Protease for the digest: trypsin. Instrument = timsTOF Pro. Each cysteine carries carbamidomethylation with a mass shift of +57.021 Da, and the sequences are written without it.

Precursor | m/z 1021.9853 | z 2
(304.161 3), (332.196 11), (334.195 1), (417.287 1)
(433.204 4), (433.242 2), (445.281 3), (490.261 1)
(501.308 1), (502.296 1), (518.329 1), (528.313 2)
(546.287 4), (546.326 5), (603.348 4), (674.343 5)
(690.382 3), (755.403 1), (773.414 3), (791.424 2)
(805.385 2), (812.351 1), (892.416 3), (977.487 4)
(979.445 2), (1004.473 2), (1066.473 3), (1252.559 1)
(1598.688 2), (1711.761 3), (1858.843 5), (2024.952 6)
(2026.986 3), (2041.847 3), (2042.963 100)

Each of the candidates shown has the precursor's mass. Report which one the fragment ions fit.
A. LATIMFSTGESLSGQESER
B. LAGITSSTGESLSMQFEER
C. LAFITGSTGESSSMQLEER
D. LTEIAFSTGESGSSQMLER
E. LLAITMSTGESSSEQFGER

C, LAFITGSTGESSSMQLEER. Matching b and y ions: 2 for A, 4 for B, 19 for C, 2 for D and 1 for E.

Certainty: very strong
Peak labels: 304.161 is y2; 433.204 is y3; 546.287 is y4; 674.343 is y5; 805.385 is y6; 892.416 is y7; 979.445 is y8; 1066.473 is y9; 1252.559 is y11; 1598.688 is y15; 1711.761 is y16; 1858.843 is y17; 332.196 is b3; 445.281 is b4; 546.326 is b5; 603.348 is b6; 690.382 is b7; 791.424 is b8; 977.487 is b10; 528.313 is b5-18; 773.414 is b8-18; 417.287 is a4; 518.329 is a5; 2042.963 is precursor; 433.242 is int(AFIT)